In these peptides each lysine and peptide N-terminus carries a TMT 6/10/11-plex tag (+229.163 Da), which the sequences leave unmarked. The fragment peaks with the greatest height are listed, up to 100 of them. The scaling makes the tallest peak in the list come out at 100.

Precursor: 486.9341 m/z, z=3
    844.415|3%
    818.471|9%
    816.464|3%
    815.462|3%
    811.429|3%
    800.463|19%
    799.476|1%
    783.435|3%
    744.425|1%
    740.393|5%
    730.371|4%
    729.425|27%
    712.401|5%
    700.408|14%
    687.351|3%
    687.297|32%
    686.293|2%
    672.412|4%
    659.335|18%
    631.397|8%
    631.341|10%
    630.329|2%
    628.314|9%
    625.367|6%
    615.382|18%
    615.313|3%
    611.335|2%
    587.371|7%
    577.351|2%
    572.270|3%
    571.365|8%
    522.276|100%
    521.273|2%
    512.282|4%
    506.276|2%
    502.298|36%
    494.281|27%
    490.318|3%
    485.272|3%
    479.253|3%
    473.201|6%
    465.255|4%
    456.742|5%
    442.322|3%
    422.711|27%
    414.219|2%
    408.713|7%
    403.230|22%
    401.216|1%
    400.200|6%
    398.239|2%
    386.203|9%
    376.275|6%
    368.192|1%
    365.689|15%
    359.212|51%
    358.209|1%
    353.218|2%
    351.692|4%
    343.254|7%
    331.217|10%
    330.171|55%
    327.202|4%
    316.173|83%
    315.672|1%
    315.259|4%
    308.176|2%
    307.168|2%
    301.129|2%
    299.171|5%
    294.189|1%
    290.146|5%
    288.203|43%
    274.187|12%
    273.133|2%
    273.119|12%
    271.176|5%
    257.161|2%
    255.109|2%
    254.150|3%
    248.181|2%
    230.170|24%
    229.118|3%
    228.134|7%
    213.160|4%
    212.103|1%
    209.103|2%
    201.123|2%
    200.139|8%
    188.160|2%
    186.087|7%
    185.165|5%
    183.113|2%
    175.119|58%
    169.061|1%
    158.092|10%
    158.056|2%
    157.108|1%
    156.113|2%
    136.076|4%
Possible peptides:
  EYHANIVLDR, 99%
Modified residues: only the fixed ones
Molecular formula: C62[13C]4H104N17[15N]O19
Monoisotopic mass: 1457.7830 Da
Precursor error: -1.7 ppm
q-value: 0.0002
Precursor neutral mass: 1457.780 Da
Order not fixed by the main ion series: none
Ion assignments: {"y1": 175.119, "y2": 290.146, "y3": 403.230, "y4": 502.298, "y5": 615.382, "y6": 729.425, "y7": 800.463, "b1": 359.212, "b2": 522.276, "b3": 659.335, "b3++": 330.171, "b4": 730.371, "b4++": 365.689, "b5": 844.415, "b5++": 422.711, "b6++": 479.253, "y1-H2O": 157.108, "y1-NH3": 158.092, "y2-NH3": 273.119, "y3-NH3": 386.203, "y4-NH3": 485.272, "y6-NH3": 712.401, "y7-NH3": 783.435, "a1": 331.217, "a2": 494.281, "a3": 631.341, "internal IV-CO": 185.165, "internal AN": 186.087, "internal NI-CO": 200.139, "internal LD-CO": 201.123, "internal HA": 209.103, "internal IV": 213.160, "internal NI": 228.134, "internal LD": 229.118, "internal YH-CO": 273.133, "internal ANI": 299.171, "internal YH": 301.129, "internal NIV": 327.202, "internal ANIV": 398.239, "imm(Y)": 136.076, "tag ion": 230.170}

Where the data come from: This one is from Drosophila melanogaster. Experimental condition: run type: fraction series; strain: w1118; material: thorax (skeletal muscle), male; mixed conditions: age 1 week and 8 weeks; fraction: 9. Proteolytic enzyme: trypsin. The spectra come from Orbitrap Fusion, and fragmentation was by HCD.